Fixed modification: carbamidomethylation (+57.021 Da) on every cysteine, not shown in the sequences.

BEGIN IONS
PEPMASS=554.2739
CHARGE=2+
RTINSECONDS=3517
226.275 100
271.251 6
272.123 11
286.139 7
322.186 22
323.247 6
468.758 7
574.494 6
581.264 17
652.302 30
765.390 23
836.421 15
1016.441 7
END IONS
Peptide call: GDVALASGDFR (confident)
Modified residues: none
Chemical formula: C47H74N14O17
Explained intensity: 48%
Bonds covered: 5 of 10
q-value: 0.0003
Organism: Chlamydomonas reinhardtii
Observed mass: 1106.533 Da
Residues whose order the peaks leave open: G1-V3, S7-D9, F10-R11
Annotation: 272.123: b3+; 286.139: int. DVA; 322.186: y2+; 581.264: y5+; 652.302: y6+; 765.390: y7+; 836.421: y8+

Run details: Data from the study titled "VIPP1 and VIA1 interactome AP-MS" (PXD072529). Species listed for the study: Synechocystis sp. PCC 6803 and Chlamydomonas reinhardtii. Experimental condition: extract: co-immunoprecipitation eluate, in-gel trypsin digest. Proteolysis was carried out with trypsin. Tandem mass spectra were obtained by HCD.